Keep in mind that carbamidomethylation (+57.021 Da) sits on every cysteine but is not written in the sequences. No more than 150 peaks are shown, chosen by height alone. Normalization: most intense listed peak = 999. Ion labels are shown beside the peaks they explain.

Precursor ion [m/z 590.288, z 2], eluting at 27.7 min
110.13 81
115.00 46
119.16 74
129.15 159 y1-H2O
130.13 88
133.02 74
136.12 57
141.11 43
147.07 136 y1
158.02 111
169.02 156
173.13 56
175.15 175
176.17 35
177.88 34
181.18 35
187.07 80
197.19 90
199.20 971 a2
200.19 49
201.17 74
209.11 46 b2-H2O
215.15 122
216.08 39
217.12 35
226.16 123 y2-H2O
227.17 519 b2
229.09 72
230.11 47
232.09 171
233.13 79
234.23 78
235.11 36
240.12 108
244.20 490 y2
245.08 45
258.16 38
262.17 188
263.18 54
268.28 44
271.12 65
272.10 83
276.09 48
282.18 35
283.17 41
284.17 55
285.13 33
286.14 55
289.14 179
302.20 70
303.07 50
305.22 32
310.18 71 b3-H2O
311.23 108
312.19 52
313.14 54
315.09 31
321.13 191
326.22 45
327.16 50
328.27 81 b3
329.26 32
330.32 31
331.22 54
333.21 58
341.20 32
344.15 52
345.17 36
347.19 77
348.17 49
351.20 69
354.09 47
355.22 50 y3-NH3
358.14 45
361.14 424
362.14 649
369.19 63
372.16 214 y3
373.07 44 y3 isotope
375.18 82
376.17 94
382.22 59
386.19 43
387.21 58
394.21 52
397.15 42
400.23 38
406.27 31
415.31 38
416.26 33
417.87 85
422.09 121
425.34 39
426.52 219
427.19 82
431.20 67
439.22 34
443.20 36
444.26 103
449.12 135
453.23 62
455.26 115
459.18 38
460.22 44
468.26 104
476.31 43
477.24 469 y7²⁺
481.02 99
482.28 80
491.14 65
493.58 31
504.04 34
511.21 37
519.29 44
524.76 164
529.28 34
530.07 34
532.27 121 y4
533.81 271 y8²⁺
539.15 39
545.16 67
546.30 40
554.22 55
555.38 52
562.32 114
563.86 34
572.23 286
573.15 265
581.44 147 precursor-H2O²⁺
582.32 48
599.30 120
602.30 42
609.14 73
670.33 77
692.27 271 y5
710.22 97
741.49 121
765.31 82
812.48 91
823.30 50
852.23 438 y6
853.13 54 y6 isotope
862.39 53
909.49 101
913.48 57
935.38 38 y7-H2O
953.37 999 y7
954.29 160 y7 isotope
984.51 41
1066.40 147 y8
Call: ILTCCCKPK - 99%
Matched intensity: 38%
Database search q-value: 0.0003
Observed mass: 1178.561 Da

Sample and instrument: The sample comes from Salmonella phage SPN3US. Enzymatic digestion was performed using trypsin. The instrument was Orbitrap Fusion Lumos. The fragment scans are low resolution (about ±0.5 m/z).